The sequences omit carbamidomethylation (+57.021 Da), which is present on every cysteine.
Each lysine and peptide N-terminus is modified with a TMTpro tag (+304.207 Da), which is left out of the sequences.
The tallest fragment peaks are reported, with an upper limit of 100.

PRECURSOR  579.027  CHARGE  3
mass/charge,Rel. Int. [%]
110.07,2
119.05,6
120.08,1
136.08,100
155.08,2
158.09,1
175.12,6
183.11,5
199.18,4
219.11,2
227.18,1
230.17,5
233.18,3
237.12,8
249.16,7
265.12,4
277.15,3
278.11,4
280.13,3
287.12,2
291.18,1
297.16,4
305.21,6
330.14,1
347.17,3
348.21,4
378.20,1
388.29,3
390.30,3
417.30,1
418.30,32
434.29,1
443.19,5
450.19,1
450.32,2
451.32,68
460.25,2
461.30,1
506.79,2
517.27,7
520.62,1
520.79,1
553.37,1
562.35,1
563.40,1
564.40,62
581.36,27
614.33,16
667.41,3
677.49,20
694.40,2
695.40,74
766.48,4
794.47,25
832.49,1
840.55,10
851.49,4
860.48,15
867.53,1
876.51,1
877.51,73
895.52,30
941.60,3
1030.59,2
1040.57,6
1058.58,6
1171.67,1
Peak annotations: 451.32 y1 +K; 564.40 y2 +L; 677.49 y3 +L; 840.55 y4 +Y; 941.60 y5 +T; 418.30 b1 +L; 581.36 b2 +Y; 695.40 b3 +N; 794.47 b4 +V; 895.52 b5 +T; 1058.58 b6 +Y; 1171.67 b7 +L; 434.29 y1-NH3; 877.51 b5-H2O; 1040.57 b6-H2O; 390.30 a1; 553.37 a2; 667.41 a3; 766.48 a4; 867.53 a5; 1030.59 a6; 199.18 internal LL-CO; 227.18 internal LL; 237.12 internal TY-CO; 249.16 internal YL-CO; 265.12 internal TY; 277.15 internal YL; 278.11 internal YN; 378.20 internal TYL; 136.08 imm(Y); 305.21 tag ion
Assignment: LYNVTYLLK, 0.99
Modifications: only the fixed ones
Matched intensity: 83%
Backbone bonds with an ion: 8 of 8
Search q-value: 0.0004
From protein: Filamin-A isoform X1 (FLNA, A0A9F2N943)
Residues: 2616-2624
Measured neutral mass: 1734.059 Da

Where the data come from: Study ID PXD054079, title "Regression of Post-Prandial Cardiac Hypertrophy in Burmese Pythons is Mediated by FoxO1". Source species: Python bivittatus. The peptides result from digestion with trypsin. Analysis was carried out on Q Exactive HF-X. These are deconvoluted peaks, so an ion of higher charge, the precursor included, can appear at its 1+ m/z.